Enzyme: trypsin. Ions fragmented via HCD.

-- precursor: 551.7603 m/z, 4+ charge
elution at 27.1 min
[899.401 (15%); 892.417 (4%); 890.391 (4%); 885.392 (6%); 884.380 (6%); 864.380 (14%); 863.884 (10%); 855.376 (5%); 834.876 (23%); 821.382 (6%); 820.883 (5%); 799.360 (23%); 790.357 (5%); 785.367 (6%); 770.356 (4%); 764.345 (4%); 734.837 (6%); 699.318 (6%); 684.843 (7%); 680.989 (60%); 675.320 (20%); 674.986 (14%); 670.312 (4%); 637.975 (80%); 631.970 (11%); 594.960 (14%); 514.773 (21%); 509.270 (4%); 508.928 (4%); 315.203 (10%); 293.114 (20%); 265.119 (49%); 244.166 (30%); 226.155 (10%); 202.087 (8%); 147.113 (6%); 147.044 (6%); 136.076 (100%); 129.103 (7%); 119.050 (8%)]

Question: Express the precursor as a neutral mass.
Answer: 2203.012 Da, obtained as 4 × (m/z − 1.00728).

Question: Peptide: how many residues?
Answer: 18 residues long.

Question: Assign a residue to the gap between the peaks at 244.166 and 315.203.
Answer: A difference of 71.037 is observed; it matches alanine (A), residue mass 71.037.

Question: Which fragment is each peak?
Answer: y1 +K = 147.11, y2 +P = 244.17, y3 +A = 315.20, y9^2+ = 514.77, y12^2+ +PNE = 684.84, y13^3+ +R = 508.93, y15^3+ +EE = 594.96, y16^3+ +E = 637.98, y17^3+ +E = 680.99, b2 +YE = 293.11, y1-H2O = 129.10, y2-H2O = 226.16, a2 = 265.12, imm Y = 136.08

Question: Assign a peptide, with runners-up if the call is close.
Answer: YEEEERPNEIREDAEAPK
Estimated probability: 99%

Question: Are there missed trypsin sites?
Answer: Number missed: 1, directly after R11.